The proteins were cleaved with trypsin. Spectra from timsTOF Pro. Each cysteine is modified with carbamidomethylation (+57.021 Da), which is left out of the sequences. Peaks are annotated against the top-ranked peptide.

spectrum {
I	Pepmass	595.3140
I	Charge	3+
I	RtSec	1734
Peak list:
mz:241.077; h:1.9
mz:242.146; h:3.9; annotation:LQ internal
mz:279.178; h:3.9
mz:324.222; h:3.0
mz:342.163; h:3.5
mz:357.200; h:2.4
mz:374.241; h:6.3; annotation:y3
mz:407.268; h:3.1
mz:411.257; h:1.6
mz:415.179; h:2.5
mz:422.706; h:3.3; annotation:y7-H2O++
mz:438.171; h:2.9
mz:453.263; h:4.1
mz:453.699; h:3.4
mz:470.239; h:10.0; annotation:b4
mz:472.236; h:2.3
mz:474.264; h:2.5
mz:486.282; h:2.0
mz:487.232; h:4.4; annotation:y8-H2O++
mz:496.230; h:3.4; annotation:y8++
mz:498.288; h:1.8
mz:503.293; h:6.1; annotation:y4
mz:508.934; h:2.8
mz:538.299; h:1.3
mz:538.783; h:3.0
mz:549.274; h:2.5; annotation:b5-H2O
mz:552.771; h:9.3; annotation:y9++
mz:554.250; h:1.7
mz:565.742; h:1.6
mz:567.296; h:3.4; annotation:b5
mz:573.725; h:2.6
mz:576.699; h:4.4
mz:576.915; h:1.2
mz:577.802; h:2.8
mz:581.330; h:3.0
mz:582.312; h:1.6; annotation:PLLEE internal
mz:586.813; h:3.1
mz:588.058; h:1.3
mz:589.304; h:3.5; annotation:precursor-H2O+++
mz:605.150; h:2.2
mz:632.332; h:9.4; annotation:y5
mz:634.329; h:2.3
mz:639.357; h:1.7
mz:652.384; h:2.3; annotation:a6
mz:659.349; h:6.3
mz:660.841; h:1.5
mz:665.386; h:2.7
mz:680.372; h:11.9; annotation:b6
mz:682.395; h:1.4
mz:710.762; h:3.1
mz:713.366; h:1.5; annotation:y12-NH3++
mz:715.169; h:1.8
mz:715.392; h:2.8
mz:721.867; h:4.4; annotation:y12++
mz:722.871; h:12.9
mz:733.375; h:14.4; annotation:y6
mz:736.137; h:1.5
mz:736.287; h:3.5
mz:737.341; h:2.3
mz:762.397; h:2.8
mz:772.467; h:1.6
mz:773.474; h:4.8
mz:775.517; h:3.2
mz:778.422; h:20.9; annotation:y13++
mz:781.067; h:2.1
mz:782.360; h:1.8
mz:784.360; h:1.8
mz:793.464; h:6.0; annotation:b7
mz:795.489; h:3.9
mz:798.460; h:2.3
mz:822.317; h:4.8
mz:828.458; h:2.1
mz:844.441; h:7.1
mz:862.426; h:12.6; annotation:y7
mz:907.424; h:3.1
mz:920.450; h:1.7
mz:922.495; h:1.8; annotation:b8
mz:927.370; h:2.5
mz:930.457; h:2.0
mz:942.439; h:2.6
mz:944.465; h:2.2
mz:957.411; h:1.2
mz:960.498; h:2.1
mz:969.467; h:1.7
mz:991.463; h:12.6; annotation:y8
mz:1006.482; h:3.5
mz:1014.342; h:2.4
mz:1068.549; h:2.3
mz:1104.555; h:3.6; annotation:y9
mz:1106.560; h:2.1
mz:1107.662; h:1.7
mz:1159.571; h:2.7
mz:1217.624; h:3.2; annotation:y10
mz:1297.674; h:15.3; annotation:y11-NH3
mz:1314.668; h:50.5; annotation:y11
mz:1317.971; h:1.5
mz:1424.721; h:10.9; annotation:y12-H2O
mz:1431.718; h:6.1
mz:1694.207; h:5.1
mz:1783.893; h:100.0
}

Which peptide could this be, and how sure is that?
PMLQPLLEETEEAKR
Confidence: 99%

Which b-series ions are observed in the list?
b4, b5, b6, b7 and b8.

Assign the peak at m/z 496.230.
The peak at m/z 496.230 belongs to y8++, i.e. the last 8 residues (EETEEAKR), charge 2+.

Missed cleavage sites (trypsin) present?
The missed-cleavage count is 1, with no cut after K14.

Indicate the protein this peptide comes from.
Membrane insertase YidC/Oxa/ALB C-terminal domain-containing protein (PDIGIT_LOCUS2629, A0A9W4U493), residues 241 to 255.